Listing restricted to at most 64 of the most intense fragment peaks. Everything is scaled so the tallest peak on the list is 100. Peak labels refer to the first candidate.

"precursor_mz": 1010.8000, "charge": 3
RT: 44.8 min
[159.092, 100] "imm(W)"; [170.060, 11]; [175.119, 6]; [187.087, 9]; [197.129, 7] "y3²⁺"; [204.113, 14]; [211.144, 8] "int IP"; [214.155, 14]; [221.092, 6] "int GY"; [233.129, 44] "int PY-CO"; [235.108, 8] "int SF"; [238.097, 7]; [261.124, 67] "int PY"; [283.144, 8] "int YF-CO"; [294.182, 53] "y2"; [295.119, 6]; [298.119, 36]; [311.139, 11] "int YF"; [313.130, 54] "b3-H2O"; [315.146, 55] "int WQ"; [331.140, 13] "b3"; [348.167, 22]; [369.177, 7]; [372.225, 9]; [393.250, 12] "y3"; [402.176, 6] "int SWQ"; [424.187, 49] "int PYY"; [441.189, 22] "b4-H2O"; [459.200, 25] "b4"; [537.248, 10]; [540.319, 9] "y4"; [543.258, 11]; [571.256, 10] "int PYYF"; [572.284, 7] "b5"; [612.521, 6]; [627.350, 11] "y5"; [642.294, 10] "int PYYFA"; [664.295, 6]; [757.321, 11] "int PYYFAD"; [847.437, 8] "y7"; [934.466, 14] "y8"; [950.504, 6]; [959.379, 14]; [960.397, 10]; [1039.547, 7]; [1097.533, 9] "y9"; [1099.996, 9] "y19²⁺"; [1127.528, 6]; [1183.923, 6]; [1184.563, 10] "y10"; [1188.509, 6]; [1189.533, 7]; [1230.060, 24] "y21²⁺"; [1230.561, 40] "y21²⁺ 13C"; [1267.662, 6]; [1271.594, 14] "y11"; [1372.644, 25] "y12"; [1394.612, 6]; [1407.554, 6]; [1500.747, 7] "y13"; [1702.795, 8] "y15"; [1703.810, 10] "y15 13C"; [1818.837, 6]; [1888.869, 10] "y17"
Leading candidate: GSWQIPYYFADSDKTSSYSGYSFVFK
Certainty: 0.99
Modified residues: none
Theoretical neutral mass: 3029.3760 Da
Matched intensity: 75%
Cleavages seen: 17 of 25
Species: Flavobacterium johnsoniae
Precursor neutral mass: 3029.378 Da

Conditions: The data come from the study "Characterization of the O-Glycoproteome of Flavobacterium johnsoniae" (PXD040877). The sample was taken from Flavobacterium johnsoniae UW101. The proteins underwent trypsin digestion. For these measurements the instrument was Orbitrap Fusion Lumos.